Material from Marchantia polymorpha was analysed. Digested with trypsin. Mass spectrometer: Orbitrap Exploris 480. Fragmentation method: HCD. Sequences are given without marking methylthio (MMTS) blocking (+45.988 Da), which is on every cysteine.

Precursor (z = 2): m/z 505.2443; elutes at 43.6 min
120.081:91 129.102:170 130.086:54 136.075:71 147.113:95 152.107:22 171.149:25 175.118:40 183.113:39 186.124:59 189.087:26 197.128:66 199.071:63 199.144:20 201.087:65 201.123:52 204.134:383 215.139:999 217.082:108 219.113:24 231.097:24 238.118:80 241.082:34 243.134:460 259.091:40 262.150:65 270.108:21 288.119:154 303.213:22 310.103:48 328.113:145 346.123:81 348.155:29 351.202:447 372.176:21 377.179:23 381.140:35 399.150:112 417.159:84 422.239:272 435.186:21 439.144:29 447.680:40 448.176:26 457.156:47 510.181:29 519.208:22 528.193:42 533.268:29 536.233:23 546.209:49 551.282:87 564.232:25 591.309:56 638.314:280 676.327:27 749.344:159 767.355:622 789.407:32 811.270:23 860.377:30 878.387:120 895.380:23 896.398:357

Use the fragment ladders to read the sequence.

Precursor neutral mass is 1008.474 Da (m/z 505.2443, charge state 2+).

y ladder, starting at 19.018 for water plus a proton, read from the C-terminus:
y1 147.113: +128.095 = K
y2 204.134: +57.021 = G
y3 351.202: +147.068 = F
y4 422.239: +71.037 = A
y5 551.282: +129.043 = E
y6 638.314: +87.032 = S
y7 767.355: +129.041 = E
y8 896.398: +129.043 = E
Going from the last y ion to the whole peptide (MH+): 113.08 = L/I

b ladder, starting at 1.007 for a proton, read from the N-terminus:
b2 243.134: +242.127 = a gap that could be E + L/I, or K + N
b3 372.176: +129.042 = E

Peptide matched to the spectrum: LEESEAFGK, computed mass 1008.476 Da. The mass differences alone cannot distinguish L from I.

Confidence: 99%
Peak annotations:
- immonium F, 120.08
- y1-H2O, 129.10
- y1-NH3, 130.09
- y1, 147.11
- y2-H2O, 186.12
- internal ES-CO, 189.09
- internal ES-H2O, 199.07
- internal EA, 201.09
- y2, 204.13
- a2, 215.14
- internal ES, 217.08
- internal AF, 219.11
- internal EE-CO, 231.10
- internal EE-H2O, 241.08
- b2, 243.13
- internal EE, 259.09
- internal SEA-H2O, 270.11
- internal SEA, 288.12
- internal EES-H2O, 328.11
- internal EES, 346.12
- internal EAF, 348.16
- y3, 351.20
- b3, 372.18
- internal ESEA, 417.16
- y4, 422.24
- internal SEAF, 435.19
- y5-H2O, 533.27
- y5, 551.28
- y6, 638.31
- y7-H2O, 749.34
- y7, 767.36
- y8-H2O, 878.39
- y8, 896.40